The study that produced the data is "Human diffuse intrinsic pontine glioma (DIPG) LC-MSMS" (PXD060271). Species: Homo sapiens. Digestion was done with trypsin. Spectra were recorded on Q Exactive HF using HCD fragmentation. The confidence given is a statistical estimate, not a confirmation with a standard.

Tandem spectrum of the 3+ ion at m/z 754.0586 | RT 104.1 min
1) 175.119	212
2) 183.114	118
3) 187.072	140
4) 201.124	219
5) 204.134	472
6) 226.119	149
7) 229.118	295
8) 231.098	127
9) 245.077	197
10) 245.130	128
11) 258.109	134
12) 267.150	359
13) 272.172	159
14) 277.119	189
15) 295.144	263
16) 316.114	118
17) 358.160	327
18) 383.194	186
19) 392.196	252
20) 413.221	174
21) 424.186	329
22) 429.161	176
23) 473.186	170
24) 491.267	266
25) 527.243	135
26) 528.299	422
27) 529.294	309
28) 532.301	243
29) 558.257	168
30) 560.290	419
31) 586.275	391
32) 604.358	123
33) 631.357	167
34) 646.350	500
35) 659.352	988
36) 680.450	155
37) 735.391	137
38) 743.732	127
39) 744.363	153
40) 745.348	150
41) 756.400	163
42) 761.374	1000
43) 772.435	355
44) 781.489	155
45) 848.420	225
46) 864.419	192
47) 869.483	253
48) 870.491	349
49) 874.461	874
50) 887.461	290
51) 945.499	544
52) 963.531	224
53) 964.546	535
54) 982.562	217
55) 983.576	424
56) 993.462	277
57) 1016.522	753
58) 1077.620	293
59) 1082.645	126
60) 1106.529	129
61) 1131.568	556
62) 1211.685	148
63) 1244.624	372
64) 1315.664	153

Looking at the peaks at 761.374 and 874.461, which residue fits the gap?
The gap equals 113.087 and corresponds to leucine or isoleucine (L/I), which has a residue mass of 113.084.

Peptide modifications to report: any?
No modifications to list.

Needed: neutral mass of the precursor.
2259.154 Da; that is (m/z − 1.00728) times 3.

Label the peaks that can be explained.
internal-DA (187.072) | internal-LD-CO (201.124) | y_2+ (204.134) | internal-LD (229.118) | internal-DE (245.077) | internal-PF (245.130) | internal-DAA (258.109) | internal-FF-CO (267.150) | internal-FF (295.144) | internal-LDE (358.160) | internal-PFF (392.196) | b_4+ (413.221) | internal-DEID (473.186) | internal-PFFV (491.267) | y_5+ (532.301) | b_5+ (560.290) | a_6+ (631.357) | y_6+ (646.350) | b_6+ (659.352) | y_7-NH3+ (744.363) | y_7+ (761.374) | b_7+ (772.435) | y_8+ (874.461) | b_8+ (887.461) | y_9+ (945.499) | b_9+ (1016.522) | y_11+ (1131.568) | b_11+ (1244.624) | b_12+ (1315.664)

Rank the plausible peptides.
PAPFFVLDEIDAALDNTNIGK
P(correct): 99%

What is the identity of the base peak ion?
m/z 761.374 corresponds to y_7+, i.e. the last 7 residues (DNTNIGK), charge 1+.

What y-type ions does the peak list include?
y2, y5, y6, y7, y8, y9 and y11.